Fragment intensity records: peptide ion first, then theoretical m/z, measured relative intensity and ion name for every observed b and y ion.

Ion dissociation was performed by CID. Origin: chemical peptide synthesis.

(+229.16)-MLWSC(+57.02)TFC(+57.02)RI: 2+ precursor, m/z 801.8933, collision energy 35
288.2030  13 y2 | 361.2107  459 b1 | 428.6938  40 y6²⁺ | 448.2337  54 y3 | 472.2099  27 y7²⁺ | 474.2948  513 b2 | 565.2495  67 y8²⁺ | 595.3021  122 y4 |
621.7916  27 y9²⁺ | 660.3741  405 b3 | 696.3497  122 y5 | 736.3459  999 b9²⁺ | 747.4061  351 b4 | 856.3804  149 y6 | 907.4368  122 b5 | 943.4124  554 y7 |
1008.4844  189 b6 | 1129.4917  837 y8 | 1155.5529  203 b7 | 1242.5758  567 y9 | 1315.5835  95 b8

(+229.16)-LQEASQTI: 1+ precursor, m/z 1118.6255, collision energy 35
343.2543  232 b1 | 361.2082  36 y3 | 471.3128  642 b2 | 600.3555  999 b3 | 671.3926  874 b4 | 758.4246  696 b5 | 776.3785  410 y7 | 886.4832  660 b6 |
987.5308  178 b7

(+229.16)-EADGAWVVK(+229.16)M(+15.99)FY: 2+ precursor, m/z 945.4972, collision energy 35
359.2128  90 b1 | 430.2499  70 b2 | 545.2769  999 b3 | 602.2983  70 b4 | 673.3354  180 b5 | 707.9084  360 b9²⁺ | 781.4261  210 b10²⁺ | 833.4429  140 y4 |
854.9603  440 b11²⁺ | 859.4147  220 b6 | 932.5113  80 y5 | 958.4832  180 b7 | 1031.5797  90 y6 | 1057.5516  220 b8 | 1217.6591  110 y7 | 1288.6962  20 y8 |
1345.7177  579 y9 | 1414.8094  20 b9 | 1460.7445  40 y10 | 1531.7816  60 y11

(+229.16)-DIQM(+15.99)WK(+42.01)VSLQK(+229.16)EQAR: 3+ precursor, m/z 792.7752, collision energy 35
246.1561  20 y2 | 345.1971  300 b1 | 374.2146  140 y3 | 430.7612  120 y5²⁺ | 458.2812  150 b2 | 494.7905  50 y6²⁺ | 503.2572  80 y4 | 545.2836  200 b6²⁺ |
551.3325  120 y7²⁺ | 586.3398  250 b3 | 594.8485  170 y8²⁺ | 638.3339  60 b8²⁺ | 644.3828  250 y9²⁺ | 694.8759  80 b9²⁺ | 729.4355  210 y10²⁺ | 733.3752  180 b4 |
758.9052  110 b10²⁺ | 822.4752  210 y11²⁺ | 860.5151  140 y5 | 895.9929  90 y12²⁺ | 919.4545  200 b5 | 937.5341  260 b11²⁺ | 960.0222  180 y13²⁺ | 988.5737  200 y6 |
1002.0554  230 b12²⁺ | 1016.5642  390 y14²⁺ | 1066.0847  180 b13²⁺ | 1089.5601  90 b6 | 1101.6577  999 y7 | 1188.6284  320 b7 | 1275.6605  40 b8 | 1287.7582  130 y9 |
1388.7445  20 b9 | 1457.8638  50 y10 | 1516.8031  20 b10 | 1643.9431  10 y11